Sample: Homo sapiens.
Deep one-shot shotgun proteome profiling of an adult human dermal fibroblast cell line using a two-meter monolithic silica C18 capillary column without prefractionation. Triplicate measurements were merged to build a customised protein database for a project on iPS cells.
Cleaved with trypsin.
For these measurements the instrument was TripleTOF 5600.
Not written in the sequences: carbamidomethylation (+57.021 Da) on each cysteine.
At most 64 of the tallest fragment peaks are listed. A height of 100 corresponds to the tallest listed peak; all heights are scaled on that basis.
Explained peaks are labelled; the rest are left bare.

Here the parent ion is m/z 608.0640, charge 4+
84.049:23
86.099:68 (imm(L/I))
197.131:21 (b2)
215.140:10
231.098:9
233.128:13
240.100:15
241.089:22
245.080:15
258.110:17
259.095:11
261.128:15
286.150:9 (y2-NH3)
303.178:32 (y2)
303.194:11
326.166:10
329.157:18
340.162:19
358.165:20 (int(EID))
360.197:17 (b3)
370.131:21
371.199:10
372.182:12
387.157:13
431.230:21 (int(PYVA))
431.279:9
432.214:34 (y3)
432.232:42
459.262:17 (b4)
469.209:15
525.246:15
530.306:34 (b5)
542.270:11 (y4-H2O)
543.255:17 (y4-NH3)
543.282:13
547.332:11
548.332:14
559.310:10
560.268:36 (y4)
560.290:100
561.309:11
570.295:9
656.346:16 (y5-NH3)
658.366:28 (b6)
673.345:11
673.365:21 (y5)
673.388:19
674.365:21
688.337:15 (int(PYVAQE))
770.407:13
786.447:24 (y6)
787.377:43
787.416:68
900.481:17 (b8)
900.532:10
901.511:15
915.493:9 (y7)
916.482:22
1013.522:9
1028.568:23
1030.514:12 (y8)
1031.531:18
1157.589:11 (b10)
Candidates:
  VPYVAQEIQEEIDELLQEQR (prob. 99%)
Molecular formula: C106H169N27O38
Monoisotopic mass: 2428.2122 Da
Precursor error: +6.0 ppm
Cleavages seen: 14 of 19
Protein: Amyloid beta precursor like protein 2 (APLP2, Q06481)
Species: Homo sapiens
Observed mass: 2428.227 Da
Order not shown by the fragments: V1-P2, E7-I8, Q9-E10, E11-I12, Q19-R20